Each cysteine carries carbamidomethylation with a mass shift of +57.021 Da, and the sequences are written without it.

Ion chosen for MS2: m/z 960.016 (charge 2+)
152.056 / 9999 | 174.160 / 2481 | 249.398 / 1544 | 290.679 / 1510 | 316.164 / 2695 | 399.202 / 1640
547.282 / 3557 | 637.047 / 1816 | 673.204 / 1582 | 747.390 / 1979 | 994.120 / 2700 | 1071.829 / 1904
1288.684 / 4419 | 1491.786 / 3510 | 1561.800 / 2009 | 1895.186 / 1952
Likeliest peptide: LPFATTGGVQTVSIANNTK
Confidence: 0.60
Not ruled out: anything else - 0.40
Observed mass: 1918.017 Da
Fragment matches:
y_5: 547.282
y_7: 747.390
y_13: 1288.684
y_16: 1561.800
internal PFA: 316.164

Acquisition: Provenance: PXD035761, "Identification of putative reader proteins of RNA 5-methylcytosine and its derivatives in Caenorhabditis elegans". Sample source (organism): Caenorhabditis elegans. Whole-worm lysate pulldown with biotinylated modified RNA baits; TCEP reduction, iodoacetamide alkylation, Lys-C/trypsin digestion, C18 desalting; nano RP-LC (50 cm EASY-Spray C18, 4 h gradient) on Q Exactive, DDA top-15 HCD; MaxQuant, iBAQ. The sample: material: whole worm lysate, RNA bait pulldown; time: gravid adult; medium: NGM plates with E. coli HB101. Peptides were generated by digestion with trypsin. The data come from Q Exactive. Multiply charged fragments may be listed at their singly charged m/z, since the data were charge-deconvoluted.